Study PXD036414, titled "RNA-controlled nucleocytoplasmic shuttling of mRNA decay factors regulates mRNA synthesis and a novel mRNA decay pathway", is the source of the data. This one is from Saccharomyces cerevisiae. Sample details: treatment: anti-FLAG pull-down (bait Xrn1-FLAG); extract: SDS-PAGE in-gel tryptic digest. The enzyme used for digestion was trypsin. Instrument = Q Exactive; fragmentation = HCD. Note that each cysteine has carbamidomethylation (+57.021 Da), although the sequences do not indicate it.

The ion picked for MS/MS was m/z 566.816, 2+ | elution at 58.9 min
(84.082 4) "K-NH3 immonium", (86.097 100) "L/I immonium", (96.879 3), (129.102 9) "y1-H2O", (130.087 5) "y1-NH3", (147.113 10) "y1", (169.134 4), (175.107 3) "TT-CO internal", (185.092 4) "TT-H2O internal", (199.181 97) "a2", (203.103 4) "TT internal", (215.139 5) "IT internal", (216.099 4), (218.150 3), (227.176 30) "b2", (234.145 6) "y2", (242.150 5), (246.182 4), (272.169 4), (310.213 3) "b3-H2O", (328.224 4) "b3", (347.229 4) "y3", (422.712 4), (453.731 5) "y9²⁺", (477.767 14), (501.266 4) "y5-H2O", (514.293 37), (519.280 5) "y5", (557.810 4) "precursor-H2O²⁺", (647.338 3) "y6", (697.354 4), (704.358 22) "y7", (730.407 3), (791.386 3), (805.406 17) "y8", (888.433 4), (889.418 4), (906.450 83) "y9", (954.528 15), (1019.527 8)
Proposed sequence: IITTGQGDISK 99%
Mods: none; Theoretical neutral mass: 1131.6136 Da; Share of listed intensity explained: 78%; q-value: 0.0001; Protein: Nucleolar pre-ribosomal-associated protein 2 (URB2, P47108); Position in protein: 811-821; Organism: Saccharomyces cerevisiae; Measured neutral mass: 1131.617 Da; Residues the ladder does not order: G7-D8